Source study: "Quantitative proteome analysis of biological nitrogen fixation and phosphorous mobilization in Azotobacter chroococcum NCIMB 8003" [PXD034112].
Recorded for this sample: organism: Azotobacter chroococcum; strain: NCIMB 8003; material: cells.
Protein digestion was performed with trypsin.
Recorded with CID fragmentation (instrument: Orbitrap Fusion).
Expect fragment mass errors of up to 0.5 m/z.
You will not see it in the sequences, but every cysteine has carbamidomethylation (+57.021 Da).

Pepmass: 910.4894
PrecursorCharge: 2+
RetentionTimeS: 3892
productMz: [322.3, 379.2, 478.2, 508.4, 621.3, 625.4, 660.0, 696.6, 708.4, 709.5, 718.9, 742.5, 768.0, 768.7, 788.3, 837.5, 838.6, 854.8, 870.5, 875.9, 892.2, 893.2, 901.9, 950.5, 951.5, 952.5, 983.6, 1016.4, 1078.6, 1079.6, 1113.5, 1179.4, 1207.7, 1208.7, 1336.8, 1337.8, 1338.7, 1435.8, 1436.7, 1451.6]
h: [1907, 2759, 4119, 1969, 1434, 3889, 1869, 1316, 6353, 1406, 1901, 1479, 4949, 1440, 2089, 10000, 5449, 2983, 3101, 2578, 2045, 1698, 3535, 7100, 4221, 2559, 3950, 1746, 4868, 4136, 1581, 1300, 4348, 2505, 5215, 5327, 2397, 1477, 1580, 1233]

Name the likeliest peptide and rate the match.
LGDVVEEKIESIEFGR
ID confidence: high

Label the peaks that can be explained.
- y3, 379.2
- y4, 508.4
- y5, 621.3
- y11-H2O++, 660.0
- y6, 708.4
- y6 iso1, 709.5
- y12++, 718.9
- b7, 742.5
- y13++, 768.0
- y7, 837.5
- y7 iso1, 838.6
- b8, 870.5
- prec-H2O++, 901.9
- y8, 950.5
- y8 iso1, 951.5
- b9, 983.6
- y9, 1078.6
- y9 iso1, 1079.6
- y10, 1207.7
- y10 iso1, 1208.7
- y11, 1336.8
- y11 iso1, 1337.8
- y12, 1435.8
- y12 iso1, 1436.7

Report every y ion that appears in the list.
y3, y4, y5, y6, y7, y8, y9, y10, y11, y12 and y13.

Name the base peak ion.
Peak m/z 837.5 -> y7: the last 7 residues (ESIEFGR), charge 1+.